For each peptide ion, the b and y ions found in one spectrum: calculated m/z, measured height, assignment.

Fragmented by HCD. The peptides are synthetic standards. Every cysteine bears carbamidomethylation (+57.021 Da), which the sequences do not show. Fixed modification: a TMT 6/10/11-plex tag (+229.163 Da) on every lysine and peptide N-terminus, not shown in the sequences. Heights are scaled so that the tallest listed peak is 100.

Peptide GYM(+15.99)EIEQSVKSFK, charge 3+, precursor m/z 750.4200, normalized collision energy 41
287.192; 76 "b(1)"
376.276; 100 "y(1)"
450.255; 59 "b(2)"
484.321; 29 "y(4)(2+)"
523.344; 44 "y(2)"
533.855; 22 "y(5)(2+)"
577.371; 27 "y(6)(2+)"
597.290; 7 "b(3)"
610.376; 85 "y(3)"
641.400; 29 "y(7)(2+)"
705.922; 15 "y(8)(2+)"
726.333; 20 "b(4)"
762.464; 17 "y(9)(2+)"
826.985; 7 "y(10)(2+)"
839.417; 5 "b(5)"
967.634; 22 "y(4)"
1066.703; 5 "y(5)"
1153.734; 10 "y(6)"
1281.793; 5 "y(7)"
1410.836; 7 "y(8)"

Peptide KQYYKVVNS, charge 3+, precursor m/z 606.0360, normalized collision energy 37
220.093; 29 "y(2)"
294.218; 79 "b(1)(2+)"
358.247; 100 "b(2)(2+)"
439.779; 95 "b(3)(2+)"
521.310; 40 "b(4)(2+)"
587.428; 40 "b(1)"
699.939; 48 "b(5)(2+)"
715.487; 24 "b(2)"
749.473; 38 "b(6)(2+)"
775.488; 50 "y(5)"
799.008; 21 "b(7)(2+)"
878.550; 24 "b(3)"
938.551; 45 "y(6)"
1101.614; 24 "y(7)"
1229.673; 21 "y(8)"

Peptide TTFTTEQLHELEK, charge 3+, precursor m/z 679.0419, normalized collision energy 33
331.218; 9 "b(1)"
376.276; 52 "y(1)"
432.266; 8 "b(2)"
442.756; 91 "y(5)(2+)"
499.298; 9 "y(6)(2+)"
505.318; 60 "y(2)"
563.327; 4 "y(7)(2+)"
579.334; 13 "b(3)"
618.402; 100 "y(3)"
627.848; 2 "y(8)(2+)"
644.840; 35 "b(9)(2+)"
678.372; 2 "y(9)(2+)"
680.382; 73 "b(4)"
709.362; 40 "b(10)(2+)"
728.896; 1 "y(10)(2+)"
747.445; 93 "y(4)"
765.904; 7 "b(11)(2+)"
781.429; 18 "b(5)"
830.425; 4 "b(12)(2+)"
884.504; 39 "y(5)"
910.472; 27 "b(6)"
997.588; 6 "y(6)"
1038.531; 38 "b(7)"
1125.646; 2 "y(7)"
1151.615; 28 "b(8)"

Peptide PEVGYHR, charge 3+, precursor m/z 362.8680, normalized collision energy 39
156.593; 11 "y(2)(2+)"
175.119; 59 "y(1)"
238.124; 3 "y(3)(2+)"
312.178; 28 "y(2)"
327.223; 5 "b(1)"
456.266; 100 "b(2)"
475.241; 11 "y(3)"
532.263; 47 "y(4)"
555.334; 6 "b(3)"
612.355; 10 "b(4)"
631.331; 4 "y(5)"